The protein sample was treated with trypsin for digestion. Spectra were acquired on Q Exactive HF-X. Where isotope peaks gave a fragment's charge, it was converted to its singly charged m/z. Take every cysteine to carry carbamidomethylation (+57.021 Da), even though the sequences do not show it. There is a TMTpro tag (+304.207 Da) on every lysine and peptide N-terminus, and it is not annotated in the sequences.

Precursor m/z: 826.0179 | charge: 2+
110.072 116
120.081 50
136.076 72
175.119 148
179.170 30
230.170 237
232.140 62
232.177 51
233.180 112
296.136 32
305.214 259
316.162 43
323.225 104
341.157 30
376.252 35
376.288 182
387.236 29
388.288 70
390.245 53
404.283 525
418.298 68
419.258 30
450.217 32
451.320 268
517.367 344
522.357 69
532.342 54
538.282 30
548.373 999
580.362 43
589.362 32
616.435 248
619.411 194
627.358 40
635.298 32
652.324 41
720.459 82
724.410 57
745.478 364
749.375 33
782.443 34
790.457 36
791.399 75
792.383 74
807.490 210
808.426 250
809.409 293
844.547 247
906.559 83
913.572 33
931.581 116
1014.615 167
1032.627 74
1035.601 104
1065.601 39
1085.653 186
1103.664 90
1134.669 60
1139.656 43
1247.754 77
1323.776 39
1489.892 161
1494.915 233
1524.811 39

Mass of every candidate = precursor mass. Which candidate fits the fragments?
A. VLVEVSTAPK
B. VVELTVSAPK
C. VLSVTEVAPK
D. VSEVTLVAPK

It is A, VLVEVSTAPK.

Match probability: 0.99
Ion assignments: {"y1": 451.320, "y2": 548.373, "y3": 619.411, "y4": 720.459, "y5": 807.490, "y6": 906.559, "y7": 1035.601, "y8": 1134.669, "y9": 1247.754, "b1": 404.283, "b2": 517.367, "b3": 616.435, "b4": 745.478, "b5": 844.547, "b6": 931.581, "b7": 1032.627, "b8": 1103.664, "y5-NH3": 790.457, "b6-H2O": 913.572, "b7-H2O": 1014.615, "b8-H2O": 1085.653, "a1": 376.288, "tag ion": 305.214}